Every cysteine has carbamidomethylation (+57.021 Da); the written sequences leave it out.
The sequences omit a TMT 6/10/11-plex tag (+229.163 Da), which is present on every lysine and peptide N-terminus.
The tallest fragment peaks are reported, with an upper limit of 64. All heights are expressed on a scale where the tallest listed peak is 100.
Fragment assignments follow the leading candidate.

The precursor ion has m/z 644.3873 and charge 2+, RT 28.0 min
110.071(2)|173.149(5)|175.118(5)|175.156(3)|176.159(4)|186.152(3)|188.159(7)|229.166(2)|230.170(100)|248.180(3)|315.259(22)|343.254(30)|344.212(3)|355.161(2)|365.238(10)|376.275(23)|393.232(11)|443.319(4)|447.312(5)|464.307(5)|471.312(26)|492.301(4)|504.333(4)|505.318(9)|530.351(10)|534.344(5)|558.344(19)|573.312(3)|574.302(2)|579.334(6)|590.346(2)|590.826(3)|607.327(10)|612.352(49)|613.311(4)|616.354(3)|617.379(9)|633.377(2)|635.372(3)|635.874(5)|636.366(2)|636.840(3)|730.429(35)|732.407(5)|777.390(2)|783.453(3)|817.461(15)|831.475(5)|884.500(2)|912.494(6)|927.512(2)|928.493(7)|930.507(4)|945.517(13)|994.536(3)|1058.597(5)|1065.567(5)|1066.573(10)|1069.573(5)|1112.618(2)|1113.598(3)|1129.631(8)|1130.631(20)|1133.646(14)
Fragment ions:
* 376.275 = y_1 +K
* 505.318 = y_2 +E
* 633.377 = y_3 +Q
* 730.429 = y_4 +P
* 817.461 = y_5 +S
* 945.517 = y_6 +Q
* 343.254 = b_1 +I
* 471.312 = b_2 +Q
* 558.344 = b_3 +S
* 783.453 = b_5 +PQ
* 912.494 = b_6 +E
* 616.354 = y_3-NH3
* 927.512 = y_6-H2O
* 928.493 = y_6-NH3
* 315.259 = a_1
* 443.319 = a_2
* 530.351 = a_3
* 884.500 = a_6
* 635.874 = prec-NH3²⁺
* 355.161 = int. PQE
* 230.170 = intact tag
Rank 1: IQSPQEK (99%)
Monoisotopic mass: 1286.7600 Da | Error: +0.0 ppm | Intensity explained: 56% | Bonds covered: 6 of 6 | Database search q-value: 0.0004 | Neutral mass: 1286.760 Da | Order not fixed by the main ion series: none

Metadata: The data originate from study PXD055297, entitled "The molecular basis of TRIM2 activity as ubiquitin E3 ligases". The study covers Homo sapiens and Mus musculus. Conditions of this sample: method: TMT isobaric labelling, high pH reversed-phase fractionation, nanoLC-MS/MS DDA; fraction: fraction 11. Peptides were produced with trypsin as the protease. The peptide ions were fragmented by HCD.